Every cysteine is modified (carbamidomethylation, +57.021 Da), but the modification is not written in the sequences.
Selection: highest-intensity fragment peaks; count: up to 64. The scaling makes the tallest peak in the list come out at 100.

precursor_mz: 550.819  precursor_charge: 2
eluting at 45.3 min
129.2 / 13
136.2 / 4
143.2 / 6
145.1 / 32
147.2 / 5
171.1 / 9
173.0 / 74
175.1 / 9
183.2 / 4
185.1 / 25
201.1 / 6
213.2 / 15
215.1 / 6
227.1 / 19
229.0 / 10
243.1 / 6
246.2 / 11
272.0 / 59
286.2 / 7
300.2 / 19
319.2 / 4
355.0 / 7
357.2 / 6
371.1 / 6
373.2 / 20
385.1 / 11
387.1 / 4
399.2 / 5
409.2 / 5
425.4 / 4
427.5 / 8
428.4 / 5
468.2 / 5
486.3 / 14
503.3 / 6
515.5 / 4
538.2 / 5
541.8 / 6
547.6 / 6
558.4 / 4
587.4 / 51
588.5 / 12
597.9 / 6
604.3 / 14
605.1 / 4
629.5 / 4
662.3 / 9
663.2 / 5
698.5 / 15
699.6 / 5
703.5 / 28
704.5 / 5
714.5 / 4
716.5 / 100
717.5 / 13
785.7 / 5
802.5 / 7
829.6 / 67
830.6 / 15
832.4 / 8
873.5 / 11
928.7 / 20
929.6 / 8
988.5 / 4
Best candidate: TAVIETITPR [confident, 99%]
PTMs: none | Matched intensity: 57% | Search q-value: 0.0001 | From protein: Urease accessory protein UreG 2 (ureG2, A9W297) | Protein's organism: Methylorubrum extorquens | Stretches of unproven order: T1-A2, T8-P9
Peaks accounted for:
129.2 / 13 n/a
136.2 / 4 n/a
143.2 / 6 n/a
145.1 / 32 a2
147.2 / 5 n/a
171.1 / 9 n/a
173.0 / 74 b2
175.1 / 9 y1
183.2 / 4 n/a
185.1 / 25 n/a
201.1 / 6 n/a
213.2 / 15 n/a
215.1 / 6 n/a
227.1 / 19 n/a
229.0 / 10 n/a
243.1 / 6 n/a
246.2 / 11 n/a
272.0 / 59 b3 or y2
286.2 / 7 n/a
300.2 / 19 n/a
319.2 / 4 n/a
355.0 / 7 n/a
357.2 / 6 a4
371.1 / 6 n/a
373.2 / 20 y3
385.1 / 11 b4
387.1 / 4 n/a
399.2 / 5 n/a
409.2 / 5 n/a
425.4 / 4 n/a
427.5 / 8 n/a
428.4 / 5 n/a
468.2 / 5 n/a
486.3 / 14 y4
503.3 / 6 n/a
515.5 / 4 n/a
538.2 / 5 n/a
541.8 / 6 n/a
547.6 / 6 n/a
558.4 / 4 n/a
587.4 / 51 y5
588.5 / 12 y5 iso1
597.9 / 6 n/a
604.3 / 14 n/a
605.1 / 4 n/a
629.5 / 4 n/a
662.3 / 9 n/a
663.2 / 5 n/a
698.5 / 15 n/a
699.6 / 5 n/a
703.5 / 28 n/a
704.5 / 5 n/a
714.5 / 4 n/a
716.5 / 100 y6
717.5 / 13 y6 iso1
785.7 / 5 n/a
802.5 / 7 n/a
829.6 / 67 y7
830.6 / 15 y7 iso1
832.4 / 8 n/a
873.5 / 11 n/a
928.7 / 20 y8
929.6 / 8 y8 iso1
988.5 / 4 n/a

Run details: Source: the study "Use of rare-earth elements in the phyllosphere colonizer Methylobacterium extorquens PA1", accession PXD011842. Sample: Methylorubrum extorquens PA1. Digestion: trypsin. Instrument: Orbitrap Fusion, HCD. Fragment masses are of low resolution, good to about 0.5 m/z.